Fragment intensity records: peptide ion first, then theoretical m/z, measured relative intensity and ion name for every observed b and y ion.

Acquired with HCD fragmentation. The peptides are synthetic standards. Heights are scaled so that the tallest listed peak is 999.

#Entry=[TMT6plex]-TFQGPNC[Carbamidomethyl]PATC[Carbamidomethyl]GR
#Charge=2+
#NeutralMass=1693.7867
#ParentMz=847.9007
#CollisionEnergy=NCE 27
175.119 -> I=180 y1
232.140 -> I=120 y2
331.218 -> I=589 b1
392.171 -> I=100 y3
478.286 -> I=480 b2
493.219 -> I=110 y4
545.232 -> I=30 y10²⁺
564.256 -> I=20 y5
606.345 -> I=879 b3
661.309 -> I=440 y6
663.366 -> I=440 b4
682.795 -> I=50 y12²⁺
760.419 -> I=30 b5
821.339 -> I=170 y7
874.462 -> I=220 b6
935.382 -> I=50 y8
1032.435 -> I=430 y9
1034.493 -> I=509 b7
1089.456 -> I=999 y10
1202.583 -> I=210 b9
1217.515 -> I=380 y11
1303.630 -> I=140 b10
1364.583 -> I=480 y12
1463.661 -> I=40 b11
1520.682 -> I=130 b12
END

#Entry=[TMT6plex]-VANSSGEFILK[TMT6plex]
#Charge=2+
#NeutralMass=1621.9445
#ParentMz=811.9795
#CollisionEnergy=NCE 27
329.239 -> I=939 b1
376.276 -> I=999 y1
400.276 -> I=460 b2
489.360 -> I=599 y2
514.319 -> I=290 b3
601.351 -> I=220 b4
602.444 -> I=180 y3
688.383 -> I=180 b5
745.404 -> I=80 b6
749.512 -> I=330 y4
874.447 -> I=290 b7
878.555 -> I=70 y5
935.576 -> I=160 y6
1021.515 -> I=180 b8
1109.640 -> I=110 y8
1134.599 -> I=300 b9
1223.683 -> I=210 y9
1247.683 -> I=280 b10
1294.720 -> I=370 y10
END

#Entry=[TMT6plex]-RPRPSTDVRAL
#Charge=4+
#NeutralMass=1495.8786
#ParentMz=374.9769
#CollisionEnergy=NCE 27
193.639 -> I=105 b1²⁺
347.200 -> I=999 b7³⁺
359.240 -> I=105 y3
458.309 -> I=263 y4
520.296 -> I=53 b7²⁺
556.315 -> I=53 y10²⁺
573.336 -> I=105 y5
END

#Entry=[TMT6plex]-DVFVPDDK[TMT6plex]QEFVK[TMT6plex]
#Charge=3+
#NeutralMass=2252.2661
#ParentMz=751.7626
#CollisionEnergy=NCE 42
345.197 -> I=999 b1
376.276 -> I=440 y1
444.266 -> I=659 b2
475.344 -> I=140 y2
591.334 -> I=769 b3
618.889 -> I=150 y6²⁺
622.413 -> I=140 y3
676.403 -> I=70 y7²⁺
687.887 -> I=10 b8²⁺
690.402 -> I=280 b4
751.455 -> I=100 y4
782.443 -> I=90 y9²⁺
816.438 -> I=30 b10²⁺
879.514 -> I=40 y5
902.482 -> I=40 b6
1017.509 -> I=40 b7
1236.772 -> I=10 y6
1563.878 -> I=20 y9
END

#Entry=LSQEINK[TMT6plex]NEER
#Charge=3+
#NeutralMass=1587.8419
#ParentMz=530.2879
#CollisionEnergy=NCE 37
175.119 -> I=220 y1
201.123 -> I=110 b2
304.162 -> I=270 y2
329.182 -> I=10 b3
433.204 -> I=30 y3
452.756 -> I=120 y5²⁺
509.778 -> I=430 y6²⁺
547.247 -> I=120 y4
566.320 -> I=569 y7²⁺
630.841 -> I=769 y8²⁺
694.870 -> I=500 y9²⁺
738.386 -> I=999 y10²⁺
1018.548 -> I=30 y6
1131.632 -> I=20 y7
END

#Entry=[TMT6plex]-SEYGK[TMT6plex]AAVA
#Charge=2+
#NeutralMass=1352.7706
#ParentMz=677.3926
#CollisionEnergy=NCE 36
317.202 -> I=170 b1
446.245 -> I=300 b2
512.297 -> I=230 b5²⁺
547.816 -> I=500 b6²⁺
583.335 -> I=999 b7²⁺
609.308 -> I=160 b3
632.869 -> I=490 b8²⁺
666.330 -> I=100 b4
688.456 -> I=70 y5
745.477 -> I=150 y6
908.540 -> I=190 y7
1023.588 -> I=30 b5
1037.583 -> I=120 y8
END

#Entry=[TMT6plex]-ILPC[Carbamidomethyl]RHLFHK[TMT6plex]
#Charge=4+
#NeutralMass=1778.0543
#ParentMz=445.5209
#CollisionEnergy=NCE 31
257.171 -> I=929 y2²⁺
304.187 -> I=10 y5³⁺
330.705 -> I=160 y3²⁺
336.199 -> I=70 b6³⁺
343.254 -> I=200 b1
356.221 -> I=20 y6³⁺
373.893 -> I=60 b7³⁺
376.276 -> I=999 y1
387.247 -> I=40 y4²⁺
422.916 -> I=20 b8³⁺
435.265 -> I=240 b5²⁺
441.915 -> I=50 y8³⁺
455.777 -> I=50 y5²⁺
456.338 -> I=190 b2
468.603 -> I=40 b9³⁺
479.610 -> I=50 y9³⁺
503.795 -> I=789 b6²⁺
513.335 -> I=629 y2
533.827 -> I=30 y6²⁺
560.337 -> I=829 b7²⁺
613.843 -> I=60 y7²⁺
633.871 -> I=869 b8²⁺
660.403 -> I=120 y3
662.369 -> I=210 y8²⁺
702.400 -> I=30 b9²⁺
713.422 -> I=20 b4
718.911 -> I=60 y9²⁺
773.487 -> I=10 y4
869.523 -> I=40 b5
910.546 -> I=10 y5
1006.582 -> I=20 b6
END

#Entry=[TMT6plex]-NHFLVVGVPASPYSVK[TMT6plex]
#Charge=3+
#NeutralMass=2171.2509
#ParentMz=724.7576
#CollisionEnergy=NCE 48
241.140 -> I=170 b2²⁺
314.674 -> I=470 b3²⁺
344.213 -> I=230 b1
371.216 -> I=230 b4²⁺
376.276 -> I=300 y1
420.750 -> I=40 b5²⁺
475.344 -> I=110 y2
481.272 -> I=999 b2
562.376 -> I=220 y3
628.340 -> I=390 b3
724.417 -> I=20 b12²⁺
725.440 -> I=90 y4
741.424 -> I=240 b4
822.492 -> I=90 y5
840.493 -> I=70 b5
909.524 -> I=20 y6
939.561 -> I=20 b6
996.583 -> I=20 b7
1077.614 -> I=10 y8
END

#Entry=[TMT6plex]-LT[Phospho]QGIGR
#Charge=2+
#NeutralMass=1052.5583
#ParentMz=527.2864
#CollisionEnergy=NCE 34
175.119 -> I=789 y1
232.140 -> I=370 y2
343.254 -> I=519 b1
345.224 -> I=130 y3
402.246 -> I=430 y4
524.268 -> I=130 b2
530.305 -> I=999 y5
709.348 -> I=250 b4
822.432 -> I=100 b5
879.454 -> I=120 b6
END

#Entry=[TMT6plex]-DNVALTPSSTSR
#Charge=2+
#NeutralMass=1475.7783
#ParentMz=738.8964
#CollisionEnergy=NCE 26
175.119 -> I=360 y1
262.151 -> I=60 y2
345.197 -> I=759 b1
363.199 -> I=40 y3
450.231 -> I=50 y4
459.240 -> I=330 b2
460.246 -> I=80 y9²⁺
558.308 -> I=729 b3
629.346 -> I=480 b4
634.315 -> I=649 y6
735.363 -> I=490 y7
742.430 -> I=589 b5
843.477 -> I=999 b6
848.447 -> I=330 y8
919.484 -> I=749 y9
1018.553 -> I=200 y10
1027.562 -> I=70 b8
1114.594 -> I=60 b9
1132.596 -> I=420 y11
1215.642 -> I=60 b10
1302.674 -> I=140 b11
END

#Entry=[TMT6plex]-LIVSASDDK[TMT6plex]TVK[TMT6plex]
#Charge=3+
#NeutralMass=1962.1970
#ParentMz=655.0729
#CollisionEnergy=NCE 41
343.254 -> I=999 b1
376.276 -> I=450 y1
456.338 -> I=679 b2
467.328 -> I=619 y4²⁺
475.344 -> I=200 y2
524.842 -> I=350 y5²⁺
555.407 -> I=350 b3
576.392 -> I=180 y3
582.355 -> I=40 y6²⁺
625.871 -> I=60 y7²⁺
642.439 -> I=200 b4
661.390 -> I=80 y8²⁺
694.414 -> I=60 b9²⁺
704.906 -> I=200 y9²⁺
713.476 -> I=100 b5
744.937 -> I=90 b10²⁺
754.440 -> I=210 y10²⁺
794.472 -> I=40 b11²⁺
800.508 -> I=40 b6
810.982 -> I=190 y11²⁺
915.535 -> I=150 b7
933.650 -> I=60 y4
1030.562 -> I=190 b8
1321.773 -> I=30 y8
1408.805 -> I=80 y9
1507.873 -> I=40 y10
END